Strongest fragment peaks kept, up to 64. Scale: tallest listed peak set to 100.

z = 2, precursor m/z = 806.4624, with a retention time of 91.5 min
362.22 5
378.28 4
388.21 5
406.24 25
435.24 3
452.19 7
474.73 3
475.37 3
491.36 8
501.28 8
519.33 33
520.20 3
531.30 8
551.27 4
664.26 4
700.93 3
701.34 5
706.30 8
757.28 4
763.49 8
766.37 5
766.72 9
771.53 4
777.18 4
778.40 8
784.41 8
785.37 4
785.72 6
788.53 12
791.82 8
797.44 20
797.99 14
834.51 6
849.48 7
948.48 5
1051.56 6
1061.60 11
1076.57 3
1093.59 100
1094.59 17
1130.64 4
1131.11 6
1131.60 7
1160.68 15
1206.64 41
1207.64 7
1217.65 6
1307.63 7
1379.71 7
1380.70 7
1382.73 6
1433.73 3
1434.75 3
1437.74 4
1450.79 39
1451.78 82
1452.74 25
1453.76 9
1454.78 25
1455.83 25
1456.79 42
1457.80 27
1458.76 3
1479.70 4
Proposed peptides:
  [+304.2071]-TLPFANLVGYGR [0.99]
PTMs: a TMTpro tag on the N-terminus
Elemental formula: C69[13C]7H119N17[15N]2O19
Theoretical neutral mass: 1610.9105 Da
Error: -0.2 ppm
Share of listed intensity explained: 45%
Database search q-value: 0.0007
Measured neutral mass: 1610.910 Da
Assigned peaks:
362.22 5 unknown
378.28 4 a1
388.21 5 unknown
406.24 25 b1
435.24 3 y4-NH3
452.19 7 y4
474.73 3 unknown
475.37 3 unknown
491.36 8 a2
501.28 8 b2-H2O
519.33 33 b2
520.20 3 b2 M+1
531.30 8 unknown
551.27 4 y5
664.26 4 y6
700.93 3 unknown
701.34 5 unknown
706.30 8 unknown
757.28 4 unknown
763.49 8 b4
766.37 5 unknown
766.72 9 unknown
771.53 4 unknown
777.18 4 unknown
778.40 8 y7
784.41 8 unknown
785.37 4 unknown
785.72 6 unknown
788.53 12 unknown
791.82 8 unknown
797.44 20 precursor-H2O 2+
797.99 14 unknown
834.51 6 b5
849.48 7 y8
948.48 5 b6
1051.56 6 unknown
1061.60 11 b7
1076.57 3 y10-NH3
1093.59 100 y10
1094.59 17 y10 M+1
1130.64 4 unknown
1131.11 6 unknown
1131.60 7 unknown
1160.68 15 b8
1206.64 41 y11
1207.64 7 y11 M+1
1217.65 6 b9
1307.63 7 unknown
1379.71 7 unknown
1380.70 7 b10
1382.73 6 unknown
1433.73 3 unknown
1434.75 3 unknown
1437.74 4 b11
1450.79 39 unknown
1451.78 82 unknown
1452.74 25 unknown
1453.76 9 unknown
1454.78 25 unknown
1455.83 25 unknown
1456.79 42 unknown
1457.80 27 unknown
1458.76 3 unknown
1479.70 4 unknown

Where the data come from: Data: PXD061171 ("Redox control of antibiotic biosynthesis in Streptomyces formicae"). The specimen is from Streptomyces formicae. The sample: material: whole-cell biomass; medium: SFM agar; time: 5 days growth. The proteins underwent trypsin digestion. Run on Orbitrap Eclipse, fragmented with CID. MS2 resolution: low (0.5 m/z tolerance).